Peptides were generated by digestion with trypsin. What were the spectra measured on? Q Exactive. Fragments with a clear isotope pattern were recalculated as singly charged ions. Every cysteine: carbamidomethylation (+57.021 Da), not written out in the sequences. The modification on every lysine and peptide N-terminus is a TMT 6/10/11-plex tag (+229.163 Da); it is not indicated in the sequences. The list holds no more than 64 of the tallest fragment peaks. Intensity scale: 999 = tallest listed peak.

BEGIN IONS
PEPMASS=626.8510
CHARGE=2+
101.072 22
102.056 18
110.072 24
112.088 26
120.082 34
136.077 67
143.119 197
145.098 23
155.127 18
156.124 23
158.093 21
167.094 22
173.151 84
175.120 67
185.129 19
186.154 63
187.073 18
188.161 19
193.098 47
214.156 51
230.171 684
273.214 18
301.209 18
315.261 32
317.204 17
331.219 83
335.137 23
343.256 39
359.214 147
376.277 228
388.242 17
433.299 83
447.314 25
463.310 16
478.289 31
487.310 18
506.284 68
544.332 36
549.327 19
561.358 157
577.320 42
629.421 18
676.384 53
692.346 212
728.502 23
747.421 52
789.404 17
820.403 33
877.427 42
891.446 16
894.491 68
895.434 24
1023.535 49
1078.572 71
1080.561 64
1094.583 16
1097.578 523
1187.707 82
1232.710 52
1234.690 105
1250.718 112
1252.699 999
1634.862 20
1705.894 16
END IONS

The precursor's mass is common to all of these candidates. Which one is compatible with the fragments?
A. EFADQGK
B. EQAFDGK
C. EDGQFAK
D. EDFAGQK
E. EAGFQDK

Which one? A, EFADQGK. Ion types: b and y; matched: 12 for A, 6 for B, 5 for C, 6 for D and 4 for E.

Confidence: almost certain, 99%
Fragment annotation: 376.277 is y1; 433.299 is y2; 561.358 is y3; 676.384 is y4; 747.421 is y5; 894.491 is y6; 359.214 is b1; 506.284 is b2; 577.320 is b3; 692.346 is b4; 820.403 is b5; 877.427 is b6; 544.332 is y3-NH3; 331.219 is a1; 478.289 is a2; 549.327 is a3; 1252.699 is parent; 101.072 is imm Q; 102.056 is imm E; 120.082 is imm F; 230.171 is tag ion